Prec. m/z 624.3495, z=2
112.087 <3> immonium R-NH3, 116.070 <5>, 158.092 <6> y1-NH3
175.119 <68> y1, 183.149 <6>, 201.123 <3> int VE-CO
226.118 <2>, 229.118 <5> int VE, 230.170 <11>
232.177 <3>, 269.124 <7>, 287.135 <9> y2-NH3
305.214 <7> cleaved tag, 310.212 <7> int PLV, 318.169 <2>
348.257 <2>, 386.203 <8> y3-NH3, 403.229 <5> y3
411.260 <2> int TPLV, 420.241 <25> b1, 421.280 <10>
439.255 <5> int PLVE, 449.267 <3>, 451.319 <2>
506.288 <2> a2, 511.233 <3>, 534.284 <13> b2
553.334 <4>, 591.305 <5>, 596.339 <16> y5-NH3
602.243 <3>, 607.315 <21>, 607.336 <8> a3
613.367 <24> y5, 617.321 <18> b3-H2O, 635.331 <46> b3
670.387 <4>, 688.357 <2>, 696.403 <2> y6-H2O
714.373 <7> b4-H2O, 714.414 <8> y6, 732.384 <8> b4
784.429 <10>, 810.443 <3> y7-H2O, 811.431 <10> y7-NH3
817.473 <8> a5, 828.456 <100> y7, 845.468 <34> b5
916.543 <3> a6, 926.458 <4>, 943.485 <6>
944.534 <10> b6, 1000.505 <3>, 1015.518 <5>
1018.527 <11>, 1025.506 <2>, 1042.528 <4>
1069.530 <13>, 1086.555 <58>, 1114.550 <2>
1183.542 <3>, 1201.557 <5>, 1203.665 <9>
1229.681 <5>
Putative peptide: [TMTpro]-DNTPLVER (0.99)
Modifications: a TMTpro tag on the N-terminus
Elemental formula: C47[13C]7H91N13[15N]2O18
Calculated mass: 1246.6842 Da
Precursor error: +0.2 ppm
Explained intensity: 67%

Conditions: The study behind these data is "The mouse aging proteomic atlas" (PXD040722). Biological source: Mus musculus. Tissue pulverised in liquid nitrogen; whole-tissue lysate in Laemmli buffer or low-soluble fraction after SDS/water washes; S-Trap trypsin digestion, TMT16plex labelling, high-pH RP fractionation; nano-LC C18 on Orbitrap Fusion Lumos, positive DDA. Conditions of this sample: strain: C57BL/6J; genotype: wild type; mixed in run: ages 6, 15, 24 and 30 months. Enzyme: trypsin. Acquisition was done on Orbitrap Fusion Lumos.